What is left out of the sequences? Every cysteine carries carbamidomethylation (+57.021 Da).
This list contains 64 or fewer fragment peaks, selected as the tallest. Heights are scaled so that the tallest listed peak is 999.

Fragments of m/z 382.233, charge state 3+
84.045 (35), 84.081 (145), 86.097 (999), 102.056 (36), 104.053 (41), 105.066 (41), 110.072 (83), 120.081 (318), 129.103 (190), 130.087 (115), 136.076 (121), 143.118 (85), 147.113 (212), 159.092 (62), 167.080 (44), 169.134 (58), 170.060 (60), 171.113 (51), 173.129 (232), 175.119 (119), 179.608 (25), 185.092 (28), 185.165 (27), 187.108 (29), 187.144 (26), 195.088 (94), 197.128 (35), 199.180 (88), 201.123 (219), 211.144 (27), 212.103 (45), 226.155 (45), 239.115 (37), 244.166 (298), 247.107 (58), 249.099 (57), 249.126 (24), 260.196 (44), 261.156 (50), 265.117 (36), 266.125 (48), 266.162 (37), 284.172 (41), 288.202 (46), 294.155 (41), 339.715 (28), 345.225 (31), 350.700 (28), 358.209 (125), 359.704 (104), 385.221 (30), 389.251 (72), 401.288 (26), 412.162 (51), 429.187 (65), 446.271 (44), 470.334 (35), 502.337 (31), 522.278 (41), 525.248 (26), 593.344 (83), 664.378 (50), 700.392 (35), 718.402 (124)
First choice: LSLLPVHTHK 0.99
Elemental formula: C53H89N15O13
Theoretical neutral mass: 1143.6764 Da
Protein match: ER membrane protein complex subunit 1 (emc-1, H2L0C0)
Organism: Caenorhabditis elegans
Precursor neutral mass: 1143.677 Da
Peak assignments: 86.097 is L/I immonium, 173.129 is a2, 201.123 is b2, 147.113 is y1, 129.103 is y1-H2O, 84.081 is K-NH3 immonium, 718.402 is y6, 130.087 is y1-NH3, 359.704 is y6++, 110.072 is H immonium, 169.134 is int PV-CO, 522.278 is y4, 284.172 is y2, 239.115 is int HT, 266.162 is y2-H2O, 700.392 is y6-H2O, 197.128 is int PV, 385.221 is y3, 350.700 is y6-H2O++, 211.144 is int LP

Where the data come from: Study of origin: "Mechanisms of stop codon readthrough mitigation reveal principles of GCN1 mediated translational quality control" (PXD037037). Organisms in this study: Caenorhabditis elegans and Homo sapiens. The proteins were cleaved with trypsin. Instrument and fragmentation method: Q Exactive HF, HCD.